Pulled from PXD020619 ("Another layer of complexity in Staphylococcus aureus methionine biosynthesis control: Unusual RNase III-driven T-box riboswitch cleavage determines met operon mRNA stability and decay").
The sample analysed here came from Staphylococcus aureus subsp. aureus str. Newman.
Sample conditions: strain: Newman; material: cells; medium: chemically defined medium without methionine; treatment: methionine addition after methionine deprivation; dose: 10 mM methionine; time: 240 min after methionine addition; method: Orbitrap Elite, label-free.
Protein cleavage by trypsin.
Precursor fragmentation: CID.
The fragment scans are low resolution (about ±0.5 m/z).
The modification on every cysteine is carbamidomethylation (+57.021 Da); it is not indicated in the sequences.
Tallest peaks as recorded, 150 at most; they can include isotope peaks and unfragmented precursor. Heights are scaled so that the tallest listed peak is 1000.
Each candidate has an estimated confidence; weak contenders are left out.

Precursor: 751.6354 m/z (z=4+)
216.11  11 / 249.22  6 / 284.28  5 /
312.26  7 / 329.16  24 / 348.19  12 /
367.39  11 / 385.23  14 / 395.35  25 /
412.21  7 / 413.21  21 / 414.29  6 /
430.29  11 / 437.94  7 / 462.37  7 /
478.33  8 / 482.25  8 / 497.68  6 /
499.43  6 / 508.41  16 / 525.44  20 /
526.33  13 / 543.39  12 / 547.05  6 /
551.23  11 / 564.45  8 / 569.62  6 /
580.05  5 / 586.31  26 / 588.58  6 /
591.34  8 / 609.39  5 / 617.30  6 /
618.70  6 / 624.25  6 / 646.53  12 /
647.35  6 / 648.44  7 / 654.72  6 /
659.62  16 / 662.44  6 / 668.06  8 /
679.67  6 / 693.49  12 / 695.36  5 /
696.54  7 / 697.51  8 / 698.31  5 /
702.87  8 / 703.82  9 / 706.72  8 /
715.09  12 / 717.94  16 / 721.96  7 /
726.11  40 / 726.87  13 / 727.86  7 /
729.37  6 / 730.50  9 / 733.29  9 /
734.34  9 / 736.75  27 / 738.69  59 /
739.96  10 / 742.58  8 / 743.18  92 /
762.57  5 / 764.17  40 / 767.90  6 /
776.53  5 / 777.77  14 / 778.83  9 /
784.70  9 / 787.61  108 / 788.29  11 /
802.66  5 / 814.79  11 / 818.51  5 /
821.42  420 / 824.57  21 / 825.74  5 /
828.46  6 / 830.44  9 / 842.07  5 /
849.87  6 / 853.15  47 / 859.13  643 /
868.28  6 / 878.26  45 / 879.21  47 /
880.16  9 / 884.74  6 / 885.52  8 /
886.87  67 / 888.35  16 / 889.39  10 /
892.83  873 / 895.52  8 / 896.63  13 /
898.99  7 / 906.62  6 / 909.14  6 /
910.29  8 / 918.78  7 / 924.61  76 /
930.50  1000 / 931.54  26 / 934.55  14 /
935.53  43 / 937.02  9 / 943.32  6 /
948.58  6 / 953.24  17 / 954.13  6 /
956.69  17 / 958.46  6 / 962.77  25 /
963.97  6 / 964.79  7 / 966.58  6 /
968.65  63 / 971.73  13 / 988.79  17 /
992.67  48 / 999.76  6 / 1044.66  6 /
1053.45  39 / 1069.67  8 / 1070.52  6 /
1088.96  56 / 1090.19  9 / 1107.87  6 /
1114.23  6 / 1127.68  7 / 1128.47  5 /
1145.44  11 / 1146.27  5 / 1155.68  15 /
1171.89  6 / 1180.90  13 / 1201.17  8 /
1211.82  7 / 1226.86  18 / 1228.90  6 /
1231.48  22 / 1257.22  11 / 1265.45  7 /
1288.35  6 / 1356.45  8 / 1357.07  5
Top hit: TNLTLTAIAEAEKIEATDEDIDKELEK
Match confidence: firm
Competing matches: n/a
Modifications: none
Monoisotopic mass: 3002.5183 Da
Precursor error: -1.9 ppm
Matched intensity: 64%
Source protein: Trigger factor (tig, A6QHK9)
Location: 359-385
Organism: Staphylococcus aureus
Observed mass: 3002.512 Da
Order not fixed by the main ion series: T1-N2, A7-K13, I14-K27
Assignments: 930.50 y25^3+, 892.83 y24^3+, 859.13 y23^3+, 821.42 y22^3+, 787.61 y21^3+, 743.18 y6-H2O, 329.16 b3, 1231.48 y22^2+, 824.57 y14^2+, 413.21 b4-NH3, 525.44 b5-H2O, 414.29 b4-NH3 isotope